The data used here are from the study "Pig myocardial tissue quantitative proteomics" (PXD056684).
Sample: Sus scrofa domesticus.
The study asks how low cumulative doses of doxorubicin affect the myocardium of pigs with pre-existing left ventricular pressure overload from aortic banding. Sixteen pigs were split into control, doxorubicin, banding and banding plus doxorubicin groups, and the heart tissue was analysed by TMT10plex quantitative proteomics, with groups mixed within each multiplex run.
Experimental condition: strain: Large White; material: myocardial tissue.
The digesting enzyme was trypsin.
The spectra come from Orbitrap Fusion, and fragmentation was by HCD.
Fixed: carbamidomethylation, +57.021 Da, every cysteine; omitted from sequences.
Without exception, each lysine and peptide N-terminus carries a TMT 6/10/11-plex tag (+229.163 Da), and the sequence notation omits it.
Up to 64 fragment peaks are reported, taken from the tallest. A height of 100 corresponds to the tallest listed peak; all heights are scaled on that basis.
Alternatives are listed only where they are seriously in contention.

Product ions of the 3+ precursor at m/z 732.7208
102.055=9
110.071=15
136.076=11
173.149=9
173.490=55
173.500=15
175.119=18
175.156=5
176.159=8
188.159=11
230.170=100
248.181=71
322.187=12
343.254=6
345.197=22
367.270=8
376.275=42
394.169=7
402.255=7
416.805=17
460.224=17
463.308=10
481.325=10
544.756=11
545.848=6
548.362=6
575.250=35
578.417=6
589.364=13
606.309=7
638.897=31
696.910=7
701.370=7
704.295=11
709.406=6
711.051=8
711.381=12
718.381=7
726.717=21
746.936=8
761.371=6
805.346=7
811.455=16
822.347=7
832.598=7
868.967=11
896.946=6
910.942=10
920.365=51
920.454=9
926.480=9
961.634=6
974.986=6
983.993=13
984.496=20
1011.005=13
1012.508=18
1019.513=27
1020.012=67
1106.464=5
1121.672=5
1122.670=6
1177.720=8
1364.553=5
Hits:
1) DDDETDVSEEVKK [firm]
Elemental formula: C84[13C]12H157N18[15N]3O36
Monoisotopic mass: 2195.1414 Da
Bonds covered: 12 of 12
Residues whose order the peaks leave open: none
Peak annotations: 102.055 [imm(E)] | 230.170 [tag ion] | 345.197 [b1] | 367.270 [y2++] | 376.275 [y1] | 416.805 [y3++] | 460.224 [b2] | 481.325 [y4++] | 545.848 [y5++] | 575.250 [b3] | 589.364 [y6++] | 638.897 [y7++] | 704.295 [b4] | 726.717 [precursor-H2O+++] | 746.936 [y9++] | 805.346 [b5] | 811.455 [y10++] | 832.598 [y3] | 868.967 [y11++] | 910.942 [b12++] | 920.365 [b6] | 926.480 [y12++] | 961.634 [y4] | 1106.464 [b8] | 1177.720 [y6] | 1364.553 [b10]